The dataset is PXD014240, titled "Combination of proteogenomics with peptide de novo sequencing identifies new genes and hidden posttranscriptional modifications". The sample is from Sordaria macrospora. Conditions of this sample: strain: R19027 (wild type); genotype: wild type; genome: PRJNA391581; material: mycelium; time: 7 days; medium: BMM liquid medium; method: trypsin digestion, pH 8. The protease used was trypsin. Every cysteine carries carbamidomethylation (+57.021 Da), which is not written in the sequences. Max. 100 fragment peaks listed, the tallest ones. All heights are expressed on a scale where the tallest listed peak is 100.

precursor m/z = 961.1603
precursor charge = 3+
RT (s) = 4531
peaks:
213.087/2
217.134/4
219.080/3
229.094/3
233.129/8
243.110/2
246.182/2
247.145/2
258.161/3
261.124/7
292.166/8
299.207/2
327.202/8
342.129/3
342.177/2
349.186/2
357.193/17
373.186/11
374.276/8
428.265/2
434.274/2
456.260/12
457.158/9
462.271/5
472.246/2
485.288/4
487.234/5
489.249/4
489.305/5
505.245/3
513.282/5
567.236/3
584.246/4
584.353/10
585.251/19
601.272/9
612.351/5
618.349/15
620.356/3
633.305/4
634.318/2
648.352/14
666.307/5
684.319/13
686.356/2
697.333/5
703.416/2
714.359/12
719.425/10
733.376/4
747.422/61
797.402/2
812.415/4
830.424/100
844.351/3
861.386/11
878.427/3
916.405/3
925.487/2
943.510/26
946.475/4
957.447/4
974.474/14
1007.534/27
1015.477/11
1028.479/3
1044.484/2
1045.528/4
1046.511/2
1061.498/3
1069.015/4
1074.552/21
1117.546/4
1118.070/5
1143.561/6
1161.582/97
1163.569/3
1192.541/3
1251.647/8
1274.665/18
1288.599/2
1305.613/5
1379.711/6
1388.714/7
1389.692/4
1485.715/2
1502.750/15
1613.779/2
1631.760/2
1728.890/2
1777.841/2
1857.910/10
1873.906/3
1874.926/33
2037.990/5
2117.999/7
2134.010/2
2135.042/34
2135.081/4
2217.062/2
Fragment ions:
  213.087 int(PD)
  219.080 int(SM)
  229.094 int(NN)
  233.129 int(PY-CO)
  243.110 int(QN)
  246.182 y2
  261.124 int(PY)
  292.166 b2
  299.207 int(KGL)
  342.129 int(PDE)
  342.177 int(NNI)
  349.186 b3
  357.193 int(GLW)
  373.186 int(PFQ)
  374.276 y3
  434.274 a4
  456.260 int(GLWV)
  457.158 int(PDED)
  462.271 b4
  485.288 int(KGLW)
  489.305 y4
  505.245 int(PYPF)
  585.251 int(PDEDK)
  601.272 int(PFQNN)
  618.349 y5
  620.356 a5
  633.305 int(PYPFQ)
  648.352 b5
  684.319 int(PDEDKV)
  714.359 int(PFQNNI)
  719.425 a6
  733.376 y6
  747.422 b6
  812.415 y7-H2O
  830.424 y7
  925.487 y8-H2O
  943.510 y8
  1007.534 b8
  1074.552 y9
  1117.546 y19(2+)
  1143.561 y10-H2O
  1161.582 y10
  1251.647 b10
  1274.665 y11
  1379.711 b11
  1388.714 y12
  1485.715 y13-NH3
  1502.750 y13
  1613.779 y14-NH3
  1857.910 y16-NH3
  1874.926 y16
  2037.990 y17
  2117.999 y18-NH3
  2135.042 y18
  2217.062 y19-NH3
Peptide call: YKGLWVPYPFQNNISMLPDEDKVK, probability 0.99
Modifications: none | Calculated monoisotopic mass: 2880.4520 Da | Intensity explained: 80% | Bonds covered: 20 of 23 | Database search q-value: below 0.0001 | Protein match: Amine oxidase domain-containing protein (SMACR_02507, A0A8S8ZV60) | Location: 95-118 | Organism: Sordaria macrospora | Precursor neutral mass: 2880.459 Da